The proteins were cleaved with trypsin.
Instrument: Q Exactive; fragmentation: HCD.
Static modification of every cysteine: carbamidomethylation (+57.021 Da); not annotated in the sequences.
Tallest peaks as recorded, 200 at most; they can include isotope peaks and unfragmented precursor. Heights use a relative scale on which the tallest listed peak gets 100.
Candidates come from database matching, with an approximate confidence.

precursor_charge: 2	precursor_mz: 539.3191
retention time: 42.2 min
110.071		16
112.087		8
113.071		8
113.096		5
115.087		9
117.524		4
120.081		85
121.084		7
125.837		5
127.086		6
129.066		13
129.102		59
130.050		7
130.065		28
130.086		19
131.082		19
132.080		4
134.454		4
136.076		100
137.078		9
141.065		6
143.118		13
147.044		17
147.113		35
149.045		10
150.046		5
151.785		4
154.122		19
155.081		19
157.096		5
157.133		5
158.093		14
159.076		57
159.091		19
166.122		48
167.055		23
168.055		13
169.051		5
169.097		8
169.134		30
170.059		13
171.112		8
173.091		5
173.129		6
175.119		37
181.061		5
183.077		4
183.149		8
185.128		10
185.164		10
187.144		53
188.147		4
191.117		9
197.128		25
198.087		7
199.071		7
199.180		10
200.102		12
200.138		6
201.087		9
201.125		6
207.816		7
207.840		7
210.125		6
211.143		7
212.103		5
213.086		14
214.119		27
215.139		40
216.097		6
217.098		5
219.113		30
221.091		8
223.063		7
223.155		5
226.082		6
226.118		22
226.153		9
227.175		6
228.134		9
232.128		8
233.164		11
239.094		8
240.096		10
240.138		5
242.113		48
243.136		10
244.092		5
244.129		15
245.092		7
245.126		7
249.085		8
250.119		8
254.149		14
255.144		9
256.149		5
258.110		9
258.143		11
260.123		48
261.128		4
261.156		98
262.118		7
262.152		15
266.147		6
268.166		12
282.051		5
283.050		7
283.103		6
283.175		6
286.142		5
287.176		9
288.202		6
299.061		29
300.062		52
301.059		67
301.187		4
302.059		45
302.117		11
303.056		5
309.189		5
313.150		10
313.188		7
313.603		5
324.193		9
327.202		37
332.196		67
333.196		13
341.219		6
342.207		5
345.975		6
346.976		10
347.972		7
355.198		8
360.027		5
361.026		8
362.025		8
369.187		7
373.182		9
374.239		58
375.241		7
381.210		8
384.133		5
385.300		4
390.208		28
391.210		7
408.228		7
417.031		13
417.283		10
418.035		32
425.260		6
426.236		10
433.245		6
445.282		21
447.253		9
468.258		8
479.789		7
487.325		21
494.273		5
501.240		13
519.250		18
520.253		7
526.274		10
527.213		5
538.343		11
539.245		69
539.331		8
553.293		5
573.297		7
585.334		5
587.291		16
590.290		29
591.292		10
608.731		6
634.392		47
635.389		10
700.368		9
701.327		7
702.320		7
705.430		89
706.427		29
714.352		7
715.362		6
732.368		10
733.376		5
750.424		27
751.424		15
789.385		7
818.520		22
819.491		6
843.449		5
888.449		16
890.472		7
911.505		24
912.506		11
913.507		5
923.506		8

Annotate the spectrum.
- 261.16: y2+
- 705.43: y6+
- 120.08: F immonium
- 332.20: int(IAF)
- 129.10: y1-H2O+
- 374.24: y3+
- 159.08: b2+
- 260.12: b3+
- 242.11: b3-H2O+
- 634.39: y5+
- 147.11: y1+
- 706.43: y6+ iso1
- 818.52: y7+
- 445.28: int(IAFI)
- 487.33: y4+
- 130.09: y1-NH3+
- 131.08: a2+
- 244.13: y2-NH3+
- 333.20: int(IAF) iso1
- 426.24: b5-H2O+
- 635.39: y5+ iso1
- 355.20: b4-H2O+
- 232.13: a3+
- 375.24: y3+ iso1
- 573.30: b6-H2O+
- 121.08: F immonium iso1
- 479.79: y9-H2O++
- 433.25: int(TIAF)
- 141.07: b2-H2O+
- 341.22: int(IIN)
- 309.19: y5-NH3++
- 261.13: b3+ iso1

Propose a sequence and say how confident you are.
TGTIAFIINK (prob. 99%)

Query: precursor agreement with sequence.
The theoretical m/z is 539.3188, which gives an error of +0.6 ppm.